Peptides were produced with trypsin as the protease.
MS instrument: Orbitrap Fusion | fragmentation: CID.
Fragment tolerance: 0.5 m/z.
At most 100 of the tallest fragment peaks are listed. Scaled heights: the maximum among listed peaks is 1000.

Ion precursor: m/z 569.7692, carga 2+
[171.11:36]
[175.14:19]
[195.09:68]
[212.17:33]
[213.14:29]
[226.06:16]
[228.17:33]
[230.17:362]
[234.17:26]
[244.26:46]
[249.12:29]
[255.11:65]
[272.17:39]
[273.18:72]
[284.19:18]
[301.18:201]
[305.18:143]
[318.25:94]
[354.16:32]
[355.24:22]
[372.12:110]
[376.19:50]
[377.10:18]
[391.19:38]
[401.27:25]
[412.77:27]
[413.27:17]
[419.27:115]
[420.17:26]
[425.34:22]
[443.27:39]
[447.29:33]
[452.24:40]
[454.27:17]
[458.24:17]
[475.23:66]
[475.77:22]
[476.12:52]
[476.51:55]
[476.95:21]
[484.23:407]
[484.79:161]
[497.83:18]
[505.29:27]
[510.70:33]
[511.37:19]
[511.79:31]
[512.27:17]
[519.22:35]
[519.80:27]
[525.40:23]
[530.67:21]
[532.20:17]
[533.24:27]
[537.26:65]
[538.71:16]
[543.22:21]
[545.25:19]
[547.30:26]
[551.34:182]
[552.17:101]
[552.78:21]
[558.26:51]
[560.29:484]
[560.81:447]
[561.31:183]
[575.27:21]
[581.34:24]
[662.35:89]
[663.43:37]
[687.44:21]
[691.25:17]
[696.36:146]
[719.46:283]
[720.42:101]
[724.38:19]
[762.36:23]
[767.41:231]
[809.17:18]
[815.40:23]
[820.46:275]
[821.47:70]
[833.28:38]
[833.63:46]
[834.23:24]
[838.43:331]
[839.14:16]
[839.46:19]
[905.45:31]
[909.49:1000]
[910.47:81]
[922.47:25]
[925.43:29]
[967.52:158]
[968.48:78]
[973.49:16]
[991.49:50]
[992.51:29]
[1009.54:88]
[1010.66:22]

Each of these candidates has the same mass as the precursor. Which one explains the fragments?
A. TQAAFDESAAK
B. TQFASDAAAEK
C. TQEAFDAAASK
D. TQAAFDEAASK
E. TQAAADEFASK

Candidate E. Matching b and y ions: 11 for A, 7 for B, 12 for C, 15 for D and 19 for E.

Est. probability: 0.99
Peak annotations:
- b2-18, 212.17
- b2, 230.17
- y2, 234.17
- a3, 273.18
- b3-17, 284.19
- b3, 301.18
- y3, 305.18
- b4-18, 354.16
- b4, 372.12
- b5-18, 425.34
- b5, 443.27
- y4, 452.24
- b6, 558.26
- p-18^2+, 560.29
- y5, 581.34
- b7, 687.44
- y6, 696.36
- y7, 767.41
- y8-18, 820.46
- y8, 838.43
- b9, 905.45
- y9, 909.49
- y9 isotope, 910.47
- b10, 992.51